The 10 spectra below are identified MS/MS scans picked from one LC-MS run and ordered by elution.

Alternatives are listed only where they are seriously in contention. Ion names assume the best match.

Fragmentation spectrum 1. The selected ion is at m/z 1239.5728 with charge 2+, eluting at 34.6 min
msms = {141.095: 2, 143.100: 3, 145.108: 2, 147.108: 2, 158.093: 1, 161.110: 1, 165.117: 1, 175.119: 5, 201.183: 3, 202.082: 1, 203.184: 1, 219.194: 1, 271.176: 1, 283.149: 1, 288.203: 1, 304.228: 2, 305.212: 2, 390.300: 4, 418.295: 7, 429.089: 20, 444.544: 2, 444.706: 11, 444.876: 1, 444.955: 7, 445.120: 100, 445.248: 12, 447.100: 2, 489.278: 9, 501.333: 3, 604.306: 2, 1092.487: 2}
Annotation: 175.119 = y1 +R; 288.203 = y2 +L; 489.278 = y4 +SN; 604.306 = y5 +D; 1092.487 = y10; 418.295 = b1 +(+304.21)-I; 158.093 = y1-NH3; 271.176 = y2-NH3; 501.333 = b2-CH4SO; 390.300 = a1; 305.212 = tag ion
Proposed sequence: (+304.21)-IM(+15.99)QSQDFTDGSNTEDSNLR 0.90

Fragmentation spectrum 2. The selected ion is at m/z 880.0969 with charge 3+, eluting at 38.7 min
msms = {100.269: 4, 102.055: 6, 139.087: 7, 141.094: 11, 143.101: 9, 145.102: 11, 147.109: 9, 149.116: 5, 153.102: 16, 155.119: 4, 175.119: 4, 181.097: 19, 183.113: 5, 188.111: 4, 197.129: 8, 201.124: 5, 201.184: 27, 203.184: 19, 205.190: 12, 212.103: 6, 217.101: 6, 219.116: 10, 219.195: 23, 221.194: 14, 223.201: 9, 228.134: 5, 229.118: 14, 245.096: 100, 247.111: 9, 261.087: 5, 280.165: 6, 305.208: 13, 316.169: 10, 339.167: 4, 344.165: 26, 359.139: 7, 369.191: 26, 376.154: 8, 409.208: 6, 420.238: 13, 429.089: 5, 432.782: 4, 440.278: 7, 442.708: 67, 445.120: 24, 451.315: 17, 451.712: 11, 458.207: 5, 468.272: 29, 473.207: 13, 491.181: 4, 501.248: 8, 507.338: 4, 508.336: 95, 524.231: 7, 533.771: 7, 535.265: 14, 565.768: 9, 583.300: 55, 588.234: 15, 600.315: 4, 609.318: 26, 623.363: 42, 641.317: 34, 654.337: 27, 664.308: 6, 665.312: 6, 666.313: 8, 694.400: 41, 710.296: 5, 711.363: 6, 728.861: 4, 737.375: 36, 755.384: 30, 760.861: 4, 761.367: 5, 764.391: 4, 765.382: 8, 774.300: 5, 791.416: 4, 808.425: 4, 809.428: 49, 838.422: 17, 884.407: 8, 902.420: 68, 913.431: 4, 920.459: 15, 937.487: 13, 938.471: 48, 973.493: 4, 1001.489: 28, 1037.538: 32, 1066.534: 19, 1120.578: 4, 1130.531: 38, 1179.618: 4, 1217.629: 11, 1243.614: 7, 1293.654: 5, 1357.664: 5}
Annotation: 451.315 = y1 +K(+304.21); 508.336 = y2 +G; 623.363 = y3 +D; 694.400 = y4 +A; 809.428 = y5 +D; 938.471 = y6 +E; 1037.538 = y7 +V; 641.317 = y9++ +PM(+15.99); 468.272 = b1 +(+304.21)-Y; 583.300 = b2 +D; 654.337 = b3 +A; 755.384 = b4 +T; 902.420 = b5 +M(+15.99); 1001.489 = b6 +V; 1130.531 = b7 +E; 1243.614 = b8 +I; 1357.664 = b9 +N; 791.416 = y5-H2O; 920.459 = y6-H2O; 1120.578 = y8-CH4SO; 1217.629 = y9-CH4SO; 609.318 = y9-CH4SO++; 737.375 = b4-H2O; 838.422 = b5-CH4SO; 884.407 = b5-H2O; 937.487 = b6-CH4SO; 1066.534 = b7-CH4SO; 1179.618 = b8-CH4SO; 1293.654 = b9-CH4SO; 440.278 = a1; 973.493 = a6; 201.124 = internal-VE-CO; 212.103 = internal-NP; 217.101 = internal-PM(+15.99)-CO; 219.116 = internal-M(+15.99)V-CO; 228.134 = internal-IN; 229.118 = internal-VE; 245.096 = internal-PM(+15.99); 247.111 = internal-M(+15.99)V; 344.165 = internal-PM(+15.99)V; 359.139 = internal-NPM(+15.99); 376.154 = internal-M(+15.99)VE; 458.207 = internal-NPM(+15.99)V; 473.207 = internal-PM(+15.99)VE; 491.181 = internal-M(+15.99)VED; 588.234 = internal-PM(+15.99)VED; 102.055 = immonium E; 305.208 = tag ion
Proposed sequence: (+304.21)-YDATM(+15.99)VEINPM(+15.99)VEDADGK(+304.21) 0.99

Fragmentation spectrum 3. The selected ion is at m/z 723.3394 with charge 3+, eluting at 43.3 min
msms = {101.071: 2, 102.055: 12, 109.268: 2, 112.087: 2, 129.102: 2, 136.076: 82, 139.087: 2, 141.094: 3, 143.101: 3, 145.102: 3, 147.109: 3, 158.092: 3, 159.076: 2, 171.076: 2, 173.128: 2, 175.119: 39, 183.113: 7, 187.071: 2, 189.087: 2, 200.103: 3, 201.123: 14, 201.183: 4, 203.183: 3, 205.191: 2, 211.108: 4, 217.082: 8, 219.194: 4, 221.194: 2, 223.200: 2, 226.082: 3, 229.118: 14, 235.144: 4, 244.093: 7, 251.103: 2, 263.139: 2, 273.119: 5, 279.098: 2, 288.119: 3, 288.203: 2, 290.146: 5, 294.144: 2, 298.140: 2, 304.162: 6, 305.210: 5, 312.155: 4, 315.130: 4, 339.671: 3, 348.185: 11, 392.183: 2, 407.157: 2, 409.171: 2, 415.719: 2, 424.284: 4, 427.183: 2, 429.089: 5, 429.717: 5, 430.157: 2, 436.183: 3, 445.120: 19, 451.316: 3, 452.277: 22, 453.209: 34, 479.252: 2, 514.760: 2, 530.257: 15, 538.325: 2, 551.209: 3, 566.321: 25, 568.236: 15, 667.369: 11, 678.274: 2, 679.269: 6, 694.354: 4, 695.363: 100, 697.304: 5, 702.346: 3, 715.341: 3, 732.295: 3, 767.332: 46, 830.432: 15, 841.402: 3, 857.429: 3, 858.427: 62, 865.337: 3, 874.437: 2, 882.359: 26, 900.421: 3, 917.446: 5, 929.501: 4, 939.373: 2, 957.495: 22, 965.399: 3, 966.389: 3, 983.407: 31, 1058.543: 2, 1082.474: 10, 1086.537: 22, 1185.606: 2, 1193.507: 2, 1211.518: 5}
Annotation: 175.119 = y1 +R; 290.146 = y2 +D; 453.209 = y3 +Y; 568.236 = y4 +D; 767.332 = y6 +AQ; 882.359 = y7 +D; 983.407 = y8 +T; 1082.474 = y9 +V; 1211.518 = y10 +E; 452.277 = b1 +(+304.21)-F; 566.321 = b2 +N; 695.363 = b3 +E; 858.427 = b4 +Y; 957.495 = b5 +V; 1086.537 = b6 +E; 1185.606 = b7 +V; 158.092 = y1-NH3; 273.119 = y2-NH3; 436.183 = y3-NH3; 551.209 = y4-NH3; 679.269 = y5-NH3; 865.337 = y7-NH3; 965.399 = y8-H2O; 966.389 = y8-NH3; 1193.507 = y10-H2O; 841.402 = b4-NH3; 424.284 = a1; 538.325 = a2; 667.369 = a3; 830.432 = a4; 929.501 = a5; 1058.543 = a6; 159.076 = internal-DA-CO; 173.128 = internal-VT-CO; 183.113 = internal-VT-H2O; 187.071 = internal-DA; 189.087 = internal-TD-CO; 200.103 = internal-AQ; 201.123 = internal-VT; 211.108 = internal-VE-H2O; 217.082 = internal-TD; 226.082 = internal-NE-H2O; 229.118 = internal-VE; 235.144 = internal-YV-CO; 244.093 = internal-NE; 251.103 = internal-DY-CO; 263.139 = internal-YV; 279.098 = internal-DY; 288.119 = internal-TDA; 315.130 = internal-DAQ; 392.183 = internal-EYV; 407.157 = internal-NEY; 430.157 = internal-DAQD; 101.071 = immonium Q; 102.055 = immonium E; 112.087 = immonium R-NH3; 136.076 = immonium Y; 305.210 = tag ion
Proposed sequence: (+304.21)-FNEYVEVTDAQDYDR 0.99

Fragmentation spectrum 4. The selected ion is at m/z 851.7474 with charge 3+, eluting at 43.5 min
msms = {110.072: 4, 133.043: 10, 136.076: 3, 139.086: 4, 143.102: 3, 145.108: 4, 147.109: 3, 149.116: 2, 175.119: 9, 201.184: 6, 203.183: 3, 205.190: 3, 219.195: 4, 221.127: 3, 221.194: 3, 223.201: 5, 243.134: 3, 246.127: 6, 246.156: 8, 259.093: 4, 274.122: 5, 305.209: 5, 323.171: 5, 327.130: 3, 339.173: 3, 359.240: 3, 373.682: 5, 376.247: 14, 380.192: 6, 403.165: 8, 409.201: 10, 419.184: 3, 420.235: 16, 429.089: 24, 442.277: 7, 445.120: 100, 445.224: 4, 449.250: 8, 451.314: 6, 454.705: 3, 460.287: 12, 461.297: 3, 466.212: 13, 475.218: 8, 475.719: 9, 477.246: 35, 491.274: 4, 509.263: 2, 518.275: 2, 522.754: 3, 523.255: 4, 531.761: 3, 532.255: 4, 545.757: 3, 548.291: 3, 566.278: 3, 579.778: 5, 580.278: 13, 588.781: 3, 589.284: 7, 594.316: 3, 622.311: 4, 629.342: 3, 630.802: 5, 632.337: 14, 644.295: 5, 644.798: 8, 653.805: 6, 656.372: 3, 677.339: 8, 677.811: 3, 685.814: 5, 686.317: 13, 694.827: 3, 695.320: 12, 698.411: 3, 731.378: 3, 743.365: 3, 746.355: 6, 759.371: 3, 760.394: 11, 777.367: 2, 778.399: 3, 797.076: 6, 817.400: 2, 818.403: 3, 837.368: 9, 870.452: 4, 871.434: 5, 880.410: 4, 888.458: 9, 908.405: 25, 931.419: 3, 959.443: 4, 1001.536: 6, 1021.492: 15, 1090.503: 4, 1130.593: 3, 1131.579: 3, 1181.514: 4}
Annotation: 175.119 = y1 +R; 246.156 = y2 +A; 359.240 = y3 +I; 460.287 = y4 +T; 632.337 = y6 +GD; 760.394 = y7 +Q; 888.458 = y8 +Q; 1001.536 = y9 +L; 1130.593 = y10 +E; 420.235 = b1 +(+304.21)-D; 491.274 = b2 +A; 548.291 = b3 +G; 677.339 = b4 +E; 837.368 = b5 +C(+57.02); 908.405 = b6 +A; 1021.492 = b7 +I; 1181.514 = b8 +C(+57.02); 442.277 = y4-H2O; 743.365 = y7-NH3; 870.452 = y8-H2O; 871.434 = y8-NH3; 880.410 = a6; 403.165 = internal-C(+57.02)LE; 133.043 = immonium C(cam); 305.209 = tag ion; 461.297 = y4 isotope; 1131.579 = y10 isotope
Proposed sequence: (+304.21)-DAGEC(+57.02)AIC(+57.02)LEELQQGDTIAR 0.99

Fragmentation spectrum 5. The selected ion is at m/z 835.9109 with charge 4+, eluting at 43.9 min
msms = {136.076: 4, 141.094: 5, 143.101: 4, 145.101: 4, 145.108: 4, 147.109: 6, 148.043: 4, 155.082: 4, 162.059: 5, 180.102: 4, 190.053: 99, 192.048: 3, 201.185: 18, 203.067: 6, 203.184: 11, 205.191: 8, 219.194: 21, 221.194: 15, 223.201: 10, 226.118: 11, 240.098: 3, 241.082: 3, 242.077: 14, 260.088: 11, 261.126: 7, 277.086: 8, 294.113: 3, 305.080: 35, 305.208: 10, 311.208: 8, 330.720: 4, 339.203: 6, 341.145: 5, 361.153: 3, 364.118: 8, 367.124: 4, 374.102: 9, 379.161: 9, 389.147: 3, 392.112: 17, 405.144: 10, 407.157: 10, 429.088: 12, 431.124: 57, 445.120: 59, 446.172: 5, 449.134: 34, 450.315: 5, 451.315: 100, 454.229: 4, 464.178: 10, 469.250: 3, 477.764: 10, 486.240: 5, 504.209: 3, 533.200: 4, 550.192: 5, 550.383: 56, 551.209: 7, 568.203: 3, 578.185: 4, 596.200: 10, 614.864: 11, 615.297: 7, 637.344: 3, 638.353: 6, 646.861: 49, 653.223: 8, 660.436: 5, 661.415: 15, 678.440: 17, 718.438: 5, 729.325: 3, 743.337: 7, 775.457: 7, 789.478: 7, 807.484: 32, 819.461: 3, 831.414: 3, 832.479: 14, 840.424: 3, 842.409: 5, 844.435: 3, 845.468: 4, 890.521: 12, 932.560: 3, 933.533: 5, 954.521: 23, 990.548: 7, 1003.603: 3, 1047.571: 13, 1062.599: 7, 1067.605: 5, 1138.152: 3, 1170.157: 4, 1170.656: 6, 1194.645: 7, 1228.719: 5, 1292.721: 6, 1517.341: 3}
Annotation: 451.315 = y1 +K(+304.21); 550.383 = y2 +V; 678.440 = y3 +Q; 807.484 = y4 +E; 954.521 = y5 +M(+15.99); 477.764 = y5++; 1067.605 = y6 +I; 1292.721 = y9 +PGA; 646.861 = y9++; 1062.599 = y15++; 1170.157 = y18++ +GGT; 190.053 = b1 +(+42.01)-M(+15.99); 305.080 = b2 +D; 392.112 = b3 +S; 449.134 = b4 +G; 596.200 = b5 +F; 653.223 = b6 +G; 660.436 = y3-H2O; 661.415 = y3-NH3; 789.478 = y4-H2O; 890.521 = y5-CH4SO; 469.250 = y5-NH3++; 1003.603 = y6-CH4SO; 1228.719 = y9-CH4SO; 614.864 = y9-CH4SO++; 638.353 = y9-NH3++; 1138.152 = y18-CH4SO++; 241.082 = b2-CH4SO; 374.102 = b3-H2O; 431.124 = b4-H2O; 578.185 = b5-H2O; 162.059 = a1; 277.086 = a2; 364.118 = a3; 568.203 = a5; 831.414 = parent-H2O++++; 155.082 = internal-PG; 203.067 = internal-DS; 226.118 = internal-PGA; 242.077 = internal-DSG-H2O; 260.088 = internal-DSG; 261.126 = internal-IM(+15.99); 339.203 = internal-PGAI; 341.145 = internal-DPGA; 405.144 = internal-M(+15.99)EQ; 407.157 = internal-DSGF; 486.240 = internal-PGAIM(+15.99); 504.209 = internal-M(+15.99)EQV; 718.438 = internal-GK(+304.21)LD; 305.208 = tag ion; 1170.656 = y18++ isotope
Proposed sequence: (+42.01)-M(+15.99)DSGFGSDFGGTGGGK(+304.21)LDPGAIM(+15.99)EQVK(+304.21) 0.99

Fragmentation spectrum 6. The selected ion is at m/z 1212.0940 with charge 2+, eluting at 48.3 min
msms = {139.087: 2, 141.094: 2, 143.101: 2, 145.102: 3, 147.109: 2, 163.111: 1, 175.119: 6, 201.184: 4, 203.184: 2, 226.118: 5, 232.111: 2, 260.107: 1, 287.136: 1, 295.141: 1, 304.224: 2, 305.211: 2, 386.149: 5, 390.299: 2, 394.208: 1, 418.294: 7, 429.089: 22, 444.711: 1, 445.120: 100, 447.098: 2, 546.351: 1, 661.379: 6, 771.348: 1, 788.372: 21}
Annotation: 175.119 = y1 +R; 788.372 = y6; 418.294 = b1 +(+304.21)-I; 546.351 = b2 +Q; 661.379 = b3 +D; 287.136 = y2-NH3; 771.348 = y6-NH3; 390.299 = a1; 386.149 = internal-PQC(+57.02); 305.211 = tag ion
Proposed sequence: (+304.21)-IQDFLNQDELDPQC(+57.02)VER 0.90

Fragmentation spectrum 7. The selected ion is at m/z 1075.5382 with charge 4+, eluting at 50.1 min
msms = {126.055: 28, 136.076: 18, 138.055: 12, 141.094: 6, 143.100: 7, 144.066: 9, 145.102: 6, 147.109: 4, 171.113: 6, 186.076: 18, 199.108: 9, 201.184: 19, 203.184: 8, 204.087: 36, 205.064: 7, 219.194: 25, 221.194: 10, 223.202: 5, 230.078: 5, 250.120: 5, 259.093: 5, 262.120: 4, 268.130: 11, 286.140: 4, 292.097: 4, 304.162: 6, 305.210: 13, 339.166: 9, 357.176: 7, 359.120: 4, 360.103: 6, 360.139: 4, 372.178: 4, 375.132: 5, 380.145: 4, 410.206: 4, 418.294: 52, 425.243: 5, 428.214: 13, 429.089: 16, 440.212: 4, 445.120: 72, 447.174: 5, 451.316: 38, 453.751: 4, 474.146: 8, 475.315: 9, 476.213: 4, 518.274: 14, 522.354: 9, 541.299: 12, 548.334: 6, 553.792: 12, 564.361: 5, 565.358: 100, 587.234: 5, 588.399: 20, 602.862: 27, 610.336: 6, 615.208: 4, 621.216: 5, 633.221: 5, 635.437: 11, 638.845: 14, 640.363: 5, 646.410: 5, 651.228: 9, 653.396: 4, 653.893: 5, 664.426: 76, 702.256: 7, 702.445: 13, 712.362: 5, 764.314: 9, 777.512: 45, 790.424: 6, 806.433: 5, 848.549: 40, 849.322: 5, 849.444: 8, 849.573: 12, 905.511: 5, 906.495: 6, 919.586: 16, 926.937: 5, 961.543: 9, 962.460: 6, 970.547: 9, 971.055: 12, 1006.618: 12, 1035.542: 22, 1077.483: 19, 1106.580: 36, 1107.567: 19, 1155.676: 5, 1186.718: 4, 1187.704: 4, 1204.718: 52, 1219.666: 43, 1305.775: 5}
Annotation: 451.316 = y1 +K(+304.21); 565.358 = y2 +N; 664.426 = y3 +V; 777.512 = y4 +L; 848.549 = y5 +A; 919.586 = y6 +A; 1006.618 = y7 +S; 1204.718 = y9 +PT; 602.862 = y9++; 1305.775 = y10 +T; 418.294 = b1 +(+304.21)-L; 475.315 = b2 +G; 588.399 = b3 +L; 702.445 = b4 +N; 906.495 = b6 +M(+15.99)G; 1035.542 = b7 +E; 1106.580 = b8 +A; 1219.666 = b9 +I; 548.334 = y2-NH3; 646.410 = y3-H2O; 1186.718 = y9-H2O; 1187.704 = y9-NH3; 1155.676 = b9-CH4SO; 171.113 = internal-GL; 199.108 = internal-TP; 205.064 = internal-M(+15.99)G; 230.078 = internal-ND; 259.093 = internal-EE; 262.120 = internal-FN; 268.130 = internal-PTS-H2O; 286.140 = internal-PTS; 292.097 = internal-GM(+15.99)S; 357.176 = internal-PTSA; 359.120 = internal-NDE; 360.103 = internal-DED; 360.139 = internal-TEE; 372.178 = internal-EEL; 380.145 = internal-DYT; 428.214 = internal-PTSAA; 447.174 = internal-STEE; 474.146 = internal-NDED; 541.299 = internal-PTSAAL; 136.076 = immonium Y; 305.210 = tag ion; 1107.567 = b8 isotope
Proposed sequence: (+304.21)-LGLNM(+15.99)GEAIGM(+15.99)STEELFNDEDLDYTPTSAALVNK(+304.21) 0.99

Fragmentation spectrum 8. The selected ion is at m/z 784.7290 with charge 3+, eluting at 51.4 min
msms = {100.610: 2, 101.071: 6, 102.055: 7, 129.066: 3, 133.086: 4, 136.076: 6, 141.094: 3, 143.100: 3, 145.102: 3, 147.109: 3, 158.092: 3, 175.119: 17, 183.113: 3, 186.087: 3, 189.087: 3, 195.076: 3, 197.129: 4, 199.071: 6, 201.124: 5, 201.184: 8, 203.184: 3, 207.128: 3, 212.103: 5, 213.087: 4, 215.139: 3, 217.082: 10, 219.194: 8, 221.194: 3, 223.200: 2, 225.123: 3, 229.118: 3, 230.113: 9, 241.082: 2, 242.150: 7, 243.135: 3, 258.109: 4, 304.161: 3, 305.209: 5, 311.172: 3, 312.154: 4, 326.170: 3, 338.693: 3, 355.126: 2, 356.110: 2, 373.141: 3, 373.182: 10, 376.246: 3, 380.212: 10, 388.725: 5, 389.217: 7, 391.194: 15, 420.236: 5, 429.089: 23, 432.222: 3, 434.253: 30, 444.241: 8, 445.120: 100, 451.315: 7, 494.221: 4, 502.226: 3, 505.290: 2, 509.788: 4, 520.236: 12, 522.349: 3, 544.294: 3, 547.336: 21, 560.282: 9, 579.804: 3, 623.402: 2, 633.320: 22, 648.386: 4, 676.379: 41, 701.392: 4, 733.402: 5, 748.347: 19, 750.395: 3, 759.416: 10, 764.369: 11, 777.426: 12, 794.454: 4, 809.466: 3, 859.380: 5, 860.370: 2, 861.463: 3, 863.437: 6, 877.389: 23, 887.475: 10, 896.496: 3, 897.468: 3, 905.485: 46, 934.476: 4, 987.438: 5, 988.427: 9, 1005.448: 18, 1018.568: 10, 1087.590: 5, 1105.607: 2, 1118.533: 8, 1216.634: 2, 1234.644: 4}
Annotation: 175.119 = y1 +R; 304.161 = y2 +E; 391.194 = y3 +S; 520.236 = y4 +E; 633.320 = y5 +L; 748.347 = y6 +D; 877.389 = y7 +E; 1005.448 = y8 +Q; 1118.533 = y9 +L; 434.253 = b1 +(+304.21)-E; 547.336 = b2 +L; 676.379 = b3 +E; 777.426 = b4 +T; 905.485 = b5 +Q; 1018.568 = b6 +I; 1105.607 = b7 +S; 1234.644 = b8 +E; 158.092 = y1-NH3; 373.182 = y3-H2O; 502.226 = y4-H2O; 859.380 = y7-H2O; 860.370 = y7-NH3; 987.438 = y8-H2O; 988.427 = y8-NH3; 494.221 = y8-H2O++; 759.416 = b4-H2O; 887.475 = b5-H2O; 1087.590 = b7-H2O; 1216.634 = b8-H2O; 648.386 = a3; 183.113 = internal-IS-H2O; 189.087 = internal-SE-CO; 199.071 = internal-SE-H2O; 201.124 = internal-IS; 212.103 = internal-TQ-H2O; 215.139 = internal-LE-CO; 217.082 = internal-SE; 225.123 = internal-LE-H2O; 229.118 = internal-DL; 230.113 = internal-TQ; 242.150 = internal-QI; 243.135 = internal-LE; 258.109 = internal-QE; 355.126 = internal-QED-H2O; 373.141 = internal-QED; 101.071 = immonium Q; 102.055 = immonium E; 305.209 = tag ion
Proposed sequence: (+304.21)-ELETQISELQEDLESER 0.99

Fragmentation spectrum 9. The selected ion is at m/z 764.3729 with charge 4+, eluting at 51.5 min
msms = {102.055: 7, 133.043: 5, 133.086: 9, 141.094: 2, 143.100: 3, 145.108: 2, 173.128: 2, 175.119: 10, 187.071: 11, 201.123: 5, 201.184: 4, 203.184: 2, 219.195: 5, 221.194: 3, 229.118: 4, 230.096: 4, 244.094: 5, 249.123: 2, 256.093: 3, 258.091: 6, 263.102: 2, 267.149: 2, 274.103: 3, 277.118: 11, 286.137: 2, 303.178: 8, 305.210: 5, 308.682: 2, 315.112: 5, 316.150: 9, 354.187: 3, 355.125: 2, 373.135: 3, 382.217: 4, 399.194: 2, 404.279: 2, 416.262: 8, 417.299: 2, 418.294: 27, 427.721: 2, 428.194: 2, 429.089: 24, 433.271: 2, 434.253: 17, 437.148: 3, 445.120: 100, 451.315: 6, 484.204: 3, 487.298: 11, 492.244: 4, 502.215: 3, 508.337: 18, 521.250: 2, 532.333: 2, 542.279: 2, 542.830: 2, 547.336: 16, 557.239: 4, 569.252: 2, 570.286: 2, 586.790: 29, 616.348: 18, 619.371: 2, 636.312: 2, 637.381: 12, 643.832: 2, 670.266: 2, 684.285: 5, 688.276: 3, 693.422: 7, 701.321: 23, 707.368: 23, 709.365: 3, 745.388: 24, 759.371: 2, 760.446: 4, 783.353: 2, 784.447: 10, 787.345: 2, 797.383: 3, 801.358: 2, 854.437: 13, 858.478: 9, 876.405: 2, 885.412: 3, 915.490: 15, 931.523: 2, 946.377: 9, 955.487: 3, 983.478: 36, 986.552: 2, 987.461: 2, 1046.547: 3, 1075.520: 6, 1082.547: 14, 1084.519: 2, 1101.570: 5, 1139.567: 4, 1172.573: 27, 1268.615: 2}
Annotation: 175.119 = y1 +R; 303.178 = y2 +Q; 416.262 = y3 +I; 487.298 = y4 +A; 616.348 = y5 +E; 745.388 = y6 +E; 858.478 = y7 +L; 915.490 = y8 +G; 1075.520 = y9 +C(+57.02); 1172.573 = y10 +P; 586.790 = y10++; 434.253 = b1 +(+304.21)-E; 547.336 = b2 +L; 707.368 = b3 +C(+57.02); 854.437 = b4 +F; 983.478 = b5 +E; 1082.547 = b6 +V; 1139.567 = b7 +G; 1268.615 = b8 +E; 885.412 = y16-NH3++; 955.487 = a5; 244.094 = internal-GEG; 256.093 = internal-GES-H2O; 274.103 = internal-GES; 286.137 = internal-EVG; 315.112 = internal-PC(+57.02)G; 316.150 = internal-SLD; 373.135 = internal-GEGE; 428.194 = internal-LPC(+57.02)G; 437.148 = internal-C(+57.02)FE; 557.239 = internal-PC(+57.02)GLE; 102.055 = immonium E; 133.043 = immonium C(cam); 305.210 = tag ion
Proposed sequence: (+304.21)-ELC(+57.02)FEVGEGESLDLPC(+57.02)GLEEAIQR 0.99

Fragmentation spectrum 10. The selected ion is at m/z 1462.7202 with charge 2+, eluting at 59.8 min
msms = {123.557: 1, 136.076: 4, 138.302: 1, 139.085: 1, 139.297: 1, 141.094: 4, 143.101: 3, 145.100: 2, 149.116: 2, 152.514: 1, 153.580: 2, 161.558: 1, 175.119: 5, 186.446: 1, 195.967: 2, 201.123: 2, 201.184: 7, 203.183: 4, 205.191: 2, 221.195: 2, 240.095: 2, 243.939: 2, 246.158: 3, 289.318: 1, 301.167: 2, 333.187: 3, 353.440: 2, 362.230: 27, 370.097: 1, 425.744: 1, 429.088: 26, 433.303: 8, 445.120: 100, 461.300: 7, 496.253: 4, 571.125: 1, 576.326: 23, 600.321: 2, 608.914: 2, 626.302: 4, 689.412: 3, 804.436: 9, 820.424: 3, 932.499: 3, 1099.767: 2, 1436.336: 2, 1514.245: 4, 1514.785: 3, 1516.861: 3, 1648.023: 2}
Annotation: 175.119 = y1 +R; 246.158 = y2 +A; 333.187 = y3 +S; 496.253 = y4 +Y; 362.230 = b1 +(+304.21)-G; 461.300 = b2 +V; 576.326 = b3 +D; 689.412 = b4 +L; 804.436 = b5 +D; 932.499 = b6 +Q; 820.424 = y7-CH4SO; 433.303 = a2; 136.076 = immonium Y
Proposed sequence: (+304.21)-GVDLDQLLDM(+15.99)SYEQLM(+15.99)QLYSAR 0.90

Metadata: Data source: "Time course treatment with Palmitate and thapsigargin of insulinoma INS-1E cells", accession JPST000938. The sample under study is from Rattus rattus. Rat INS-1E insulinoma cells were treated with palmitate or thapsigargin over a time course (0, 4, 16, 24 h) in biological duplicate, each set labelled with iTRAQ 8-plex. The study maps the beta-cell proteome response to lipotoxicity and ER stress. Conditions of this sample: material: INS-1E insulinoma cells; strain: INS-1E. The sample was digested using trypsin. Run on LTQ Orbitrap Velos, fragmented with HCD.